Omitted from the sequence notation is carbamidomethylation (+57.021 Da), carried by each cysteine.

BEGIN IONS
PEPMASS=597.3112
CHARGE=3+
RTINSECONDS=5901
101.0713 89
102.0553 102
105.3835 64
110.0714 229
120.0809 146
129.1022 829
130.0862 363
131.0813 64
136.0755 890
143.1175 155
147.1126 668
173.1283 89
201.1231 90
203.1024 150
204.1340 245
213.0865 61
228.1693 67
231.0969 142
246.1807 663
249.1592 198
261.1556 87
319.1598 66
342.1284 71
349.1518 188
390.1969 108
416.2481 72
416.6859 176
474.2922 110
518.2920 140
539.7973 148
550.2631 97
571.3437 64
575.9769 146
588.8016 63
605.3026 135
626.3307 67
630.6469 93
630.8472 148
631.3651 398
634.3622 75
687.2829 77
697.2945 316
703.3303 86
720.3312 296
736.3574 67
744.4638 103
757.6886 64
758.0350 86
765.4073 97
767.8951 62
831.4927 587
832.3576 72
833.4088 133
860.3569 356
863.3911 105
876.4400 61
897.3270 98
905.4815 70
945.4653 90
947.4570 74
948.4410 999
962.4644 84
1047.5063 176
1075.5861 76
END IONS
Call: TRYEM[Oxidation]YVSILKEGGK (almost certain, 99%)
Modified residues: oxidation on M5
Elemental formula: C79H128N20O25S
Monoisotopic mass: 1788.9080 Da
Backbone bonds with an ion: 10 of 14
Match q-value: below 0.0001
From protein: PH and SEC7 domain-containing protein 3 (PSD3, Q9NYI0)
Location: 979-993
Neutral mass: 1788.912 Da
Annotated peaks: 102.0553: imm. E, 129.1022: y1-H2O, 130.0862: y1-NH3, 131.0813: y3++, 136.0755: imm. Y, 147.1126: y1, 204.1340: y2, 261.1556: y3, 349.1518: b5++, 390.1969: y4, 416.2481: y8++, 518.2920: y5, 550.2631: b4, 575.9769: prec-CH4SO+++, 697.2945: b5, 744.4638: y7, 831.4927: y8, 860.3569: b6

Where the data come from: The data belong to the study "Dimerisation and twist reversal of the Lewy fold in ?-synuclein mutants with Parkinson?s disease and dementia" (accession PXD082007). Sample: Homo sapiens. Experimental condition: material: brain; extract: sarkosyl-insoluble fraction; clinical group: Parkinson's disease; method: label-free LC-MS/MS, Q Exactive Plus. Protein digestion was performed with trypsin. Fragmentation by HCD.